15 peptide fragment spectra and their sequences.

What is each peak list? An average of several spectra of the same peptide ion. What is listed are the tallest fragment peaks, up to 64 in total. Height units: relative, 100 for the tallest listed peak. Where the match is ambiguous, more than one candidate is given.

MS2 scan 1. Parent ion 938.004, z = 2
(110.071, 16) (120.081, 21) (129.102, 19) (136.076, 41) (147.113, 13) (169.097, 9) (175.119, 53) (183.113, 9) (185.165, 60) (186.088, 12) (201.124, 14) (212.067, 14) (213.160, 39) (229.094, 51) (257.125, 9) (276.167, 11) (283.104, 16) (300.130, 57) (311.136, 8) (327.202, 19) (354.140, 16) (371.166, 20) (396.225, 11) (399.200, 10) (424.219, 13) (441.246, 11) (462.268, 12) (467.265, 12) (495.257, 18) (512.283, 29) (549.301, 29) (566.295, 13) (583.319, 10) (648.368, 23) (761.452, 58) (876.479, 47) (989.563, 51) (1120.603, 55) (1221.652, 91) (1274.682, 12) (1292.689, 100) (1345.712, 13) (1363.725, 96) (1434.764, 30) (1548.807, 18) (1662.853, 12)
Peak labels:
y1 175.119
int VT-18 183.113
a2 185.165
int NA 186.088
int VT 201.124
b2 213.160
int NN 229.094
int NAA 257.125
y2 276.167
int NNA 300.130
b3 327.202
int NNAA 371.166
int VNNA 399.200
b4-17 424.219
b4 441.246
y4 462.268
b5-17 495.257
b5 512.283
y5 549.301
b6-17 566.295
b6 583.319
y6 648.368
y7 761.452
y8 876.479
y9 989.563
y10 1120.603
y11 1221.652
y12-18 1274.682
y12 1292.689
y13-18 1345.712
y13 1363.725
y14 1434.764
y15 1548.807
y16 1662.853
Proposed sequence: LVNNAAATMIDIVSSVTR
Certainty: confident
Could also be: none found
PTMs: none | Calculated mass: 1873.9931 Da

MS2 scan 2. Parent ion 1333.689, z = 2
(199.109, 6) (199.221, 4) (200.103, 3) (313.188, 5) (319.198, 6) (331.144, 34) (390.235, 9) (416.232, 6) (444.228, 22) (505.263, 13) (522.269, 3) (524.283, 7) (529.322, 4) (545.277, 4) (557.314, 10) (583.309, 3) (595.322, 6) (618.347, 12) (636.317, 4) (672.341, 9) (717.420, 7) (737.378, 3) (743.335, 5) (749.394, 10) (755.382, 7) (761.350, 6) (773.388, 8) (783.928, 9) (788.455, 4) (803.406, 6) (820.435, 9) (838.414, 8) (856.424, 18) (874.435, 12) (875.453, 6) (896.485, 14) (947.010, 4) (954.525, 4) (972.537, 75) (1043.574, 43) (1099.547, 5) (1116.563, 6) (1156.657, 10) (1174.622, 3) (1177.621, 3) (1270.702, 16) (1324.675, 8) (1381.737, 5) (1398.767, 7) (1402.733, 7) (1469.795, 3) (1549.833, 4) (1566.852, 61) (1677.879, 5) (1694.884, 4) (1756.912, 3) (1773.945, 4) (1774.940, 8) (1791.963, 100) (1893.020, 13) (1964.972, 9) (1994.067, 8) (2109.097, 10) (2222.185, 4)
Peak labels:
int TP 199.109
int AQ 200.103
int AQI 313.188
y3 319.198
b3 331.144
y4 390.235
a4 416.232
b4 444.228
y5 505.263
int PAQNI 524.283
a5 529.322
b5 557.314
int PSAVID 583.309
int PAQNIA 595.322
y6 618.347
b6 672.341
y7 717.420
b7-18 755.382
b7 773.388
y16(2+) 783.928
y8 788.455
b8-18 856.424
b8 874.435
b8 M+1 875.453
y10-18 954.525
y10 972.537
y11 1043.574
y12 1156.657
y13 1270.702
prec-18(2+) 1324.675
y14-17 1381.737
y14 1398.767
y15 1469.795
y16-17 1549.833
y16 1566.852
y18-18 1774.940
Proposed sequence: MAQILDTTPQ(deam)PAQNIAPSAVIDATAK
Certainty: confident
Could also be: none found
PTMs: deamidation on Q10 | Calculated mass: 2665.3633 Da

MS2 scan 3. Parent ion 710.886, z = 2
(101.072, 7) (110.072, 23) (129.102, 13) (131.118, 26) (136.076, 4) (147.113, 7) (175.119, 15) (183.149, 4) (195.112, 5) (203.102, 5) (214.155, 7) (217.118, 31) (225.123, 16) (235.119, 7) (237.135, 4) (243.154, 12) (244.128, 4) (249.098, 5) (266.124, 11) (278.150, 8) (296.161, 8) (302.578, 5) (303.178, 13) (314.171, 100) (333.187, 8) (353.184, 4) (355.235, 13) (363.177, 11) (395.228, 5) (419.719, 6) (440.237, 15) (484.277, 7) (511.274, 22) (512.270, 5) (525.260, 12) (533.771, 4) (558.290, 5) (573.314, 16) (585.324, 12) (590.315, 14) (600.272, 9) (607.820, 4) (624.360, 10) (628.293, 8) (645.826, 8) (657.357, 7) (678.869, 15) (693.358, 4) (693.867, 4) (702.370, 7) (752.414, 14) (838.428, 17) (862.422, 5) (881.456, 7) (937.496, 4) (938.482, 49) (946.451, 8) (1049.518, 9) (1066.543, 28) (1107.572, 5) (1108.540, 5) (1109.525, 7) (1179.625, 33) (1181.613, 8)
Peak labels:
immonium Q 101.072
immonium H 110.072
y1 175.119
a2 214.155
b2-17 225.123
int HQ 266.124
y2 303.178
b3 355.235
y3 440.237
y4 511.274
y4 M+1 512.270
y9-17(2+) 525.260
y9(2+) 533.771
y10(2+) 590.315
y5 624.360
y11-17(2+) 645.826
prec-17(2+) 702.370
y6 752.414
y7 881.456
y8 938.482
y9-17 1049.518
y9 1066.543
y10 1179.625
Proposed sequence: LQLQGEQIAHQR
Certainty: confident
Could also be: none found
PTMs: none | Calculated mass: 1419.7583 Da

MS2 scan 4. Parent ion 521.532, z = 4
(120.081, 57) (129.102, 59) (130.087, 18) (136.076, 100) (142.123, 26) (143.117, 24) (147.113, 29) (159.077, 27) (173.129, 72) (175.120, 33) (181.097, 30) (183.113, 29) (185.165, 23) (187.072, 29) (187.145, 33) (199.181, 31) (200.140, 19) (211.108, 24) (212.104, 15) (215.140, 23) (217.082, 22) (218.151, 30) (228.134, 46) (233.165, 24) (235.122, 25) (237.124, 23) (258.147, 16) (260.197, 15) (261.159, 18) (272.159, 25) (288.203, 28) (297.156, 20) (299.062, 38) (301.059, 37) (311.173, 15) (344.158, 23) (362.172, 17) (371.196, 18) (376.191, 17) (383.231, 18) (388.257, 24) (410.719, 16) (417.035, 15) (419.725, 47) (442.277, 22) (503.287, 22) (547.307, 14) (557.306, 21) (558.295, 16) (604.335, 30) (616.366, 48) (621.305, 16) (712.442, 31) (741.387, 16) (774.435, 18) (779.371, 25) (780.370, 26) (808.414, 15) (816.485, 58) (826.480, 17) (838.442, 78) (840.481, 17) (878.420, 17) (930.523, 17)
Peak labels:
y1-18 129.102
y1-17 130.087
immonium Y 136.076
y1 147.113
a2 187.145
y2-18 200.140
b2 215.140
y2 218.151
int GTV 258.147
int SIA 272.159
int PTY-18 344.158
int PTY 362.172
y7(2+) 371.196
y8-18(2+) 410.719
y8(2+) 419.725
y15(3+) 503.287
y5 547.307
b5-18 558.295
y6 604.335
int PHGTVE 621.305
y7 741.387
y8 838.442
Proposed sequence: LTPTYLGESIAVPHGTVEAK
Certainty: fairly confident
Could also be: none found
PTMs: none | Calculated mass: 2082.0997 Da

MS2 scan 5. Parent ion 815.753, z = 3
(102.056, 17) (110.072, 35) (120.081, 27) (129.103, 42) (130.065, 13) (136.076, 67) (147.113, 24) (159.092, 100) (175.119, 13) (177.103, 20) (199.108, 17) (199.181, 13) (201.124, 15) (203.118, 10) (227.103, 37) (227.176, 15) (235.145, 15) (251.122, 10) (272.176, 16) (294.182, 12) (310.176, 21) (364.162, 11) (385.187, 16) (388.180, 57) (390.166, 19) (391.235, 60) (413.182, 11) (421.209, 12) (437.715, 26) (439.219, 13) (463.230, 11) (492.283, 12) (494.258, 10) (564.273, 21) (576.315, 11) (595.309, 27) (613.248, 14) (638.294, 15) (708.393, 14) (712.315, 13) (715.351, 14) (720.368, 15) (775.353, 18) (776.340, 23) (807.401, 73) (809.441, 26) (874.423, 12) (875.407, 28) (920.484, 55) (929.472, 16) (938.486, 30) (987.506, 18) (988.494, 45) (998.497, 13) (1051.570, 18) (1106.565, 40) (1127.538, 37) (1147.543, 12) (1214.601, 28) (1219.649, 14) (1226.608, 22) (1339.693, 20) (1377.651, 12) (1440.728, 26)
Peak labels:
immonium E 102.056
immonium F 120.081
y1-18 129.103
y1 147.113
immonium W 159.092
b2 201.124
y2 294.182
y3 391.235
y4 492.283
b10(2+) 564.273
int PAGEEE 613.248
y6 720.368
y7 807.401
y8 920.484
b9 998.497
y9 1106.565
b10 1127.538
y10 1219.649
b11 1226.608
b12 1339.693
Proposed sequence: LSWKPAGEEEVLWLSNNTPFK
Certainty: confident
Could also be: none found
PTMs: none | Calculated mass: 2444.2376 Da

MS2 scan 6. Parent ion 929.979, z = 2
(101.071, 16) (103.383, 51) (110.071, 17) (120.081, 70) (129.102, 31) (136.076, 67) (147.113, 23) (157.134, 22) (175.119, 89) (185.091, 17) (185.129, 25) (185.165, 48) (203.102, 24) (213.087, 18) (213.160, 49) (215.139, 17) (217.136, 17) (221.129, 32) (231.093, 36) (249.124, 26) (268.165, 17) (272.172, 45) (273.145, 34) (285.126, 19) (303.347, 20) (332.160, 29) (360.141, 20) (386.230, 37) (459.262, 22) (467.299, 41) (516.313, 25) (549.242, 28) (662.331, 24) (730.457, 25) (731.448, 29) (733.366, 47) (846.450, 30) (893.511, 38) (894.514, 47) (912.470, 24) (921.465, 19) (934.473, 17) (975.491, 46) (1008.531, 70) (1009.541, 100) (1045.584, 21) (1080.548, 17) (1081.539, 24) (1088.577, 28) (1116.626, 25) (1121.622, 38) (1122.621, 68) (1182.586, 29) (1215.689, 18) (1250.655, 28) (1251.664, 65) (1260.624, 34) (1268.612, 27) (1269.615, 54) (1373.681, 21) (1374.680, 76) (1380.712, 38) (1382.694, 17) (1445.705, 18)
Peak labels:
immonium F 120.081
y1-18 129.102
immonium Y 136.076
y1 147.113
a2 185.165
b2 213.160
b4-18 459.262
y13-18(2+) 733.366
prec-17(2+) 921.465
y8 934.473
y9 1081.539
y10 1182.586
y11 1269.615
y12 1382.694
Proposed sequence: LVYTLSTFN(deam)ADMLLEK
Certainty: fairly confident
Could also be: none found
PTMs: deamidation on N9 | Calculated mass: 1857.9434 Da

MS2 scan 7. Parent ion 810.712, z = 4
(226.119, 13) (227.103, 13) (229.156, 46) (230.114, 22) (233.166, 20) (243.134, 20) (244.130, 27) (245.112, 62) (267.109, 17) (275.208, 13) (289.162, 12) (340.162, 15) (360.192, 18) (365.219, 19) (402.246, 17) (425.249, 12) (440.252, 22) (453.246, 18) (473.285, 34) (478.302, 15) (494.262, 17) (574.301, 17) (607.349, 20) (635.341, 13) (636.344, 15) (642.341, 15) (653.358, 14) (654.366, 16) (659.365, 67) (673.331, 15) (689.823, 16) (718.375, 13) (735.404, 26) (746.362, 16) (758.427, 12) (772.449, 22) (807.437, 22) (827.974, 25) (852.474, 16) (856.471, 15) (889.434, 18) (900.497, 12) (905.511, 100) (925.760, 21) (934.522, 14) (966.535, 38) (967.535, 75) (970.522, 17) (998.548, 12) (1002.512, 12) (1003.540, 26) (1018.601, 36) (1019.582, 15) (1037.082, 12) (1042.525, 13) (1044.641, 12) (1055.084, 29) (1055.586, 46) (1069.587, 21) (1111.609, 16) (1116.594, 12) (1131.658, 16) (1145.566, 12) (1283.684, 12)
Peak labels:
y3 365.219
y8(2+) 453.246
y4 494.262
y5 607.349
b13(2+) 642.341
y6-17 718.375
y6 735.404
y14(2+) 758.427
b8 856.471
y8 905.511
b10 970.522
y9 1018.601
b21(2+) 1055.084
b21(2+) M+1 1055.586
b11 1069.587
b22(2+) 1111.609
y10 1131.658
b13 1283.684
Proposed sequence: LSDLAKVEGGVVDLNTLKAANIIGIQIEFAK
Certainty: fairly confident
Could also be: none found
PTMs: none | Calculated mass: 3238.8177 Da

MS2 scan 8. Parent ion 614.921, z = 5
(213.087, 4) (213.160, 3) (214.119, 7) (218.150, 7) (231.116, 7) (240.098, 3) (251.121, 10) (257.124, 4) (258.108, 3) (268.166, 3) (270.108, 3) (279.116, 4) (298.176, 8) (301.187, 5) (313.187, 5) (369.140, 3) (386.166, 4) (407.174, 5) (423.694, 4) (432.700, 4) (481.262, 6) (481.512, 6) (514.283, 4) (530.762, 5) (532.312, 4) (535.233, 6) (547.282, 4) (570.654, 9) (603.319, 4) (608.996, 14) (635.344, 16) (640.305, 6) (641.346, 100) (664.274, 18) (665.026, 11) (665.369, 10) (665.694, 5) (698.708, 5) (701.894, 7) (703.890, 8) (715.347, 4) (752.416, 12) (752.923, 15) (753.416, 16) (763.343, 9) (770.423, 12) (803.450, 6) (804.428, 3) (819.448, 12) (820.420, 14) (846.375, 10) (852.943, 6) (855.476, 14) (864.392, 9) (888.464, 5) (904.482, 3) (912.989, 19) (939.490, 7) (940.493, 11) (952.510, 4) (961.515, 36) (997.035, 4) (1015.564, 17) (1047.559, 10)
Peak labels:
int PN(deam) 213.087
int QE-18 240.098
a2 251.121
int QQ 257.124
int QE 258.108
int PN(deam)G 270.108
b2 279.116
int QQE 386.166
b3 407.174
y5 532.312
b4 535.233
y16(3+) 570.654
y17(3+) 608.996
y18(3+) 641.346
b5 664.274
y19(3+) 665.026
y19(3+) M+1 665.369
y19(3+) M+2 665.694
y13(2+) 701.894
b6 763.343
y14(2+) 770.423
b7-18 846.375
y16(2+) 855.476
b7 864.392
y17-17(2+) 904.482
y17(2+) 912.989
y18-18(2+) 952.510
y18(2+) 961.515
y19(2+) 997.035
Proposed sequence: MFQQEVTITAPN(deam)GLHTRPAAQFVKEAKG
Certainty: confident
Could also be: none found
PTMs: deamidation on N12 | Calculated mass: 3069.5706 Da

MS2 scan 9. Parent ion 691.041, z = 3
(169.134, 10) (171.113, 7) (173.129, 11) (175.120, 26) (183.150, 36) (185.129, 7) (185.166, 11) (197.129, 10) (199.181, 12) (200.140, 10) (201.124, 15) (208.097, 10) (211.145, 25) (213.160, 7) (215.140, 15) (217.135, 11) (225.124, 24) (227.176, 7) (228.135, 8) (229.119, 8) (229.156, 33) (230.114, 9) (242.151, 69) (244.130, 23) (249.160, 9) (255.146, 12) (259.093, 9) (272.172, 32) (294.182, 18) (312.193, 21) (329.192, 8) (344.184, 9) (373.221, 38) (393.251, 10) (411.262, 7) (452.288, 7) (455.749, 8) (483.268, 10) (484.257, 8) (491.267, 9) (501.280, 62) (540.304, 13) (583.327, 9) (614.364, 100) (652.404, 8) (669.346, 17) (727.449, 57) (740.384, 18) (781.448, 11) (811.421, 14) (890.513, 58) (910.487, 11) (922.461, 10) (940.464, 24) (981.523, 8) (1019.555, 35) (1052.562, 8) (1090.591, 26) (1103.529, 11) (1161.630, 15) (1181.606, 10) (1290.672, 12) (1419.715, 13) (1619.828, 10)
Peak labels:
int TV-28 173.129
y1 175.120
int PI-28 183.150
int IT-18 197.129
int LI-28 199.181
int TV 201.124
int PI 211.145
int IT 215.140
b2-17 225.124
int LI 227.176
int VE 229.119
int QT 230.114
b2 242.151
y2-17 255.146
int EE 259.093
y2 272.172
int PIT-18 294.182
int PIT 312.193
y3 373.221
int PITV 411.262
b4 452.288
y4-18 483.268
y4-17 484.257
y4 501.280
int PITVE 540.304
y5 614.364
b6 652.404
int PITVEE 669.346
y6 727.449
b7 781.448
y7 890.513
b8 910.487
b9 981.523
y8 1019.555
b10 1052.562
y9 1090.591
y10 1161.630
b11 1181.606
y11 1290.672
y12 1419.715
y14 1619.828
Proposed sequence: LQPITVEEAAEYLIQTPR
Certainty: confident
Could also be: none found
PTMs: none | Calculated mass: 2070.0997 Da

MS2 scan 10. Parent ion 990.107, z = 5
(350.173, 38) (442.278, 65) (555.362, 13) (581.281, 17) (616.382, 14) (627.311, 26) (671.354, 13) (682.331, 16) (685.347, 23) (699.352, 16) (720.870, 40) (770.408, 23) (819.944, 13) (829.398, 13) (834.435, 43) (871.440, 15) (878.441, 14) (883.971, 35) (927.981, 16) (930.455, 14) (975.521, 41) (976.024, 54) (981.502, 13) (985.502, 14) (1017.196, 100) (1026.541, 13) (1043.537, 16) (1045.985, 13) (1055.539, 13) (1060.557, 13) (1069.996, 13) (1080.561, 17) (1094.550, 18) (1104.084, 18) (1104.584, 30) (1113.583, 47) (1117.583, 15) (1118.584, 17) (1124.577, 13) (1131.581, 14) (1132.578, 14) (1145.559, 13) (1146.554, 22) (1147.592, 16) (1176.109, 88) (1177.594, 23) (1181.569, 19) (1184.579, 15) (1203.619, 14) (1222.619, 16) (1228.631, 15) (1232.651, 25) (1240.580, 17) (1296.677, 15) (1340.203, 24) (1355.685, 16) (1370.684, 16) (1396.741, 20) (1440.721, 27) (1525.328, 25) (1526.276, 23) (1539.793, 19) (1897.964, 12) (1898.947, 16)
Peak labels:
int TFT 350.173
y5 581.281
y6 682.331
b13(2+) 685.347
int PC(cam)LSQI 699.352
b14(2+) 720.870
b15(2+) 770.408
y15(2+) 819.944
y7 829.398
b16(2+) 834.435
b17(2+) 883.971
y8 930.455
y18(2+) 975.521
y18(2+) M+1 976.024
y29(3+) 1017.196
y9 1043.537
y21(2+) 1104.084
y21(2+) M+1 1104.584
y22(2+) 1147.592
y23(2+) 1176.109
b12 1222.619
y24(2+) 1232.651
y25(2+) 1296.677
y26(2+) 1340.203
b26(2+) 1370.684
y27(2+) 1396.741
b14 1440.721
b15 1539.793
b18 1897.964
b18 M+1 1898.947
Proposed sequence: LQAPLAAHYGAEFAVQVMPC(cam)LSQIGSGSLPVDRLPSAALTFTPHDGR
Certainty: fairly confident
Could also be: none found
PTMs: carbamidomethylation on C20 | Calculated mass: 4945.5007 Da

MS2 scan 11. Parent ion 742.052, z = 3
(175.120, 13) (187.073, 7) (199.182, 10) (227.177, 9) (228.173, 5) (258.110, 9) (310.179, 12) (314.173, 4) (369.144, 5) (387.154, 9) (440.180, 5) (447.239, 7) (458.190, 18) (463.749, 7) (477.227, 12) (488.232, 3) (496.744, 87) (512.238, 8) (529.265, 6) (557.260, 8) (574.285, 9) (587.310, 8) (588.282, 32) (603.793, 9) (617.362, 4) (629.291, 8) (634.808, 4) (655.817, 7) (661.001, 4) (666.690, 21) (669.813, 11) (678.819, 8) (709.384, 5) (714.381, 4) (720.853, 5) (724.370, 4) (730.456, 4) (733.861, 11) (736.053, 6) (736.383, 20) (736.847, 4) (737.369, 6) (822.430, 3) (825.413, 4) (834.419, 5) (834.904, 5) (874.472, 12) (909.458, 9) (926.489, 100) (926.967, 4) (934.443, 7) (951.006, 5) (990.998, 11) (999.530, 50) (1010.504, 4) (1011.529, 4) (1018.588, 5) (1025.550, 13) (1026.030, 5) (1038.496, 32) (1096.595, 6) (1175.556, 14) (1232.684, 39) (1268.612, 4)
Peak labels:
y1 175.120
a2 199.182
b2 227.177
y4 477.227
y8-17(2+) 488.232
y8(2+) 496.744
y10(2+) 603.793
prec-18(3+) 736.053
prec-17(3+) 736.383
y12(2+) 736.847
b15(2+) 874.472
y16-17(2+) 934.443
b17-18(2+) 951.006
b9 1018.588
b11 1232.684
Proposed sequence: LLLAQGRHEVDFPRDNGMR
Certainty: fairly confident
Could also be: none found
PTMs: none | Calculated mass: 2223.1331 Da

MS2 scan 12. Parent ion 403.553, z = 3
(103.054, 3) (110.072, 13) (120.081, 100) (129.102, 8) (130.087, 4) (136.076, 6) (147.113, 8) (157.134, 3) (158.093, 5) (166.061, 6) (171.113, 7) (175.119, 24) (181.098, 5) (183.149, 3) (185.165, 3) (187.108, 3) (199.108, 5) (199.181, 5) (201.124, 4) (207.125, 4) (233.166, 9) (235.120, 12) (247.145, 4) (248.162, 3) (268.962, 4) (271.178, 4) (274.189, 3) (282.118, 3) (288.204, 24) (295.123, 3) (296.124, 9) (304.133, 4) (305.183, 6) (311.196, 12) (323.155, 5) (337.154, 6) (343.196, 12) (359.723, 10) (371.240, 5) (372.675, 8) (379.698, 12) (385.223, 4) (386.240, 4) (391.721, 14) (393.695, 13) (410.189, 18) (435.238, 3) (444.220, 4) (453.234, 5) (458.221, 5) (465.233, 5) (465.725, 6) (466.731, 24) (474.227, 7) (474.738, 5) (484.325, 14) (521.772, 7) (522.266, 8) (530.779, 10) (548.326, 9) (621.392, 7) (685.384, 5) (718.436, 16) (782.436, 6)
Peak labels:
immonium H 110.072
y1-17 158.093
y1 175.119
a2 183.149
y2-17 271.178
y2 288.204
y5-64(2+) 311.196
y5(2+) 343.196
y6-64(2+) 359.723
y3-64 371.240
y6(2+) 391.721
y3 435.238
y4-64 484.325
y4 548.326
y5-64 621.392
y5 685.384
y6-64 718.436
y6 782.436
Proposed sequence: LPTDPHLM(ox)LR
Certainty: confident
Could also be: none found
PTMs: oxidation on M8 | Calculated mass: 1207.6383 Da

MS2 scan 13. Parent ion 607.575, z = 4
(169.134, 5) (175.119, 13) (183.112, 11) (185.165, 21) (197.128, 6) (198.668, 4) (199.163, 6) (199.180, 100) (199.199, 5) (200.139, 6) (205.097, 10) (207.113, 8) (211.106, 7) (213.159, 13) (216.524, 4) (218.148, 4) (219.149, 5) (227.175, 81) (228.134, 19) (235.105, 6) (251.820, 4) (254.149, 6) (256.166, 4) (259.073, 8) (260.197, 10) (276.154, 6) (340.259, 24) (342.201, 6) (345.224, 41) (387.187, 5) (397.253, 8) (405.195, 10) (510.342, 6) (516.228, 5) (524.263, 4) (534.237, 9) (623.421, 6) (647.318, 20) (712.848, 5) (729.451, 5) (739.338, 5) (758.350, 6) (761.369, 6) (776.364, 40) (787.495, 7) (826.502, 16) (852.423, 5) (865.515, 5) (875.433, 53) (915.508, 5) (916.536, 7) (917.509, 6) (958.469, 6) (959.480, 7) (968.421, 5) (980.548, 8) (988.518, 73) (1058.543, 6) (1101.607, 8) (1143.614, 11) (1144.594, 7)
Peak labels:
a2 200.139
b2-17 211.106
b2 228.134
y2 260.197
y3 397.253
y4 510.342
y5 623.421
b7 852.423
y7 865.515
b16(2+) 959.480
y8 980.548
y9 1143.614
Proposed sequence: LNNPRQEVSFVYDNQLLHLK
Certainty: fairly confident
Could also be: none found
PTMs: none | Calculated mass: 2426.2706 Da

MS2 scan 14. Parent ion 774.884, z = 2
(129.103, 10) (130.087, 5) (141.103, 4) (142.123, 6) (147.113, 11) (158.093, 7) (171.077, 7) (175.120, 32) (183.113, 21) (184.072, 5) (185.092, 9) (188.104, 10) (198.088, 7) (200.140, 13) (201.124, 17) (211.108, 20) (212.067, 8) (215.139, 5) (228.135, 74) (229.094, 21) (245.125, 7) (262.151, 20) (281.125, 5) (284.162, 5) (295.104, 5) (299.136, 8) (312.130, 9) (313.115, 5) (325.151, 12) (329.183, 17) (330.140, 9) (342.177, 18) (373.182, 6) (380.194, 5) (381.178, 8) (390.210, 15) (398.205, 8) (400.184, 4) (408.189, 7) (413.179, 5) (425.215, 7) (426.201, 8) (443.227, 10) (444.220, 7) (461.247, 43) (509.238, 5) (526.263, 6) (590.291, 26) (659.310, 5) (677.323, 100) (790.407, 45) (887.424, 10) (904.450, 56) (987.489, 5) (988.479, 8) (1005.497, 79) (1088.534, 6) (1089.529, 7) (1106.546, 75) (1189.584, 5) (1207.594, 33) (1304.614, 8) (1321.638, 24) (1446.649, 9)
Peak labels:
y1-17 158.093
y1 175.120
int LS-18 183.113
a2 200.140
int LS 201.124
b2-17 211.108
b2 228.135
int NN 229.094
y2-17 245.125
y2 262.151
int NNT-18 312.130
b3-17 325.151
int TNL 329.183
int NNT 330.140
b3 342.177
y3-17 373.182
y3 390.210
b4-18 425.215
b4-17 426.201
b4 443.227
y4-17 444.220
y4 461.247
b5-18 526.263
y5 590.291
y6-18 659.310
y6 677.323
y7 790.407
y8-17 887.424
y8 904.450
y9-18 987.489
y9-17 988.479
y9 1005.497
b10 1088.534
y10-17 1089.529
y10 1106.546
y11-18 1189.584
y11 1207.594
y12-17 1304.614
y12 1321.638
Proposed sequence: LNNTTTNLSEAQSR
Certainty: confident
Could also be: none found
PTMs: none | Calculated mass: 1547.7540 Da

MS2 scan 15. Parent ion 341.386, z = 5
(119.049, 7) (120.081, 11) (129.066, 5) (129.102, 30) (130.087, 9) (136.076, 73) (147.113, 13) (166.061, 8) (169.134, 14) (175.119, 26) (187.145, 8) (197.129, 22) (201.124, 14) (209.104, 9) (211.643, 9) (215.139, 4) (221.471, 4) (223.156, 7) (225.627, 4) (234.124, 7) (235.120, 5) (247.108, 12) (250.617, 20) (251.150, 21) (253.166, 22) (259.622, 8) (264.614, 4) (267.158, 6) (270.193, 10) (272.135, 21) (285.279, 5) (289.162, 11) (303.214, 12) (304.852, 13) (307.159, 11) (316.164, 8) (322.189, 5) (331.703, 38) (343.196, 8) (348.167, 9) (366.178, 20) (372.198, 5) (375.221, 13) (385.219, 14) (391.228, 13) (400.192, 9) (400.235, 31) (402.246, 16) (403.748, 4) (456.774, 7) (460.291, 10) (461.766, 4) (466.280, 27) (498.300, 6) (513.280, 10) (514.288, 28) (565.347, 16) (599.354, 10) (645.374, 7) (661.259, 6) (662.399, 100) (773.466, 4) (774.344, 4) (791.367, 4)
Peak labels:
immonium Y 136.076
int PV-28 169.134
y1 175.119
int PV 197.129
y5(3+) 221.471
int LH-28 223.156
int HP 235.120
int LH 251.150
b2-17 253.166
y6(3+) 267.158
b2 270.193
int RD 272.135
y2 303.214
y7(3+) 304.852
y5(2+) 331.703
y8(3+) 343.196
int DLH 366.178
b3 385.219
int VYK 391.228
int RDQ 400.192
y6(2+) 400.235
y7(2+) 456.774
y3 466.280
b4 513.280
y8(2+) 514.288
y4 565.347
y5-17 645.374
y5 662.399
b6-17 774.344
b6 791.367
Proposed sequence: LRDQYDLHPVYKR
Certainty: confident
Could also be: none found
PTMs: none | Calculated mass: 1701.8951 Da

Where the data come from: Species: Escherichia coli. The method of fragmentation was HCD.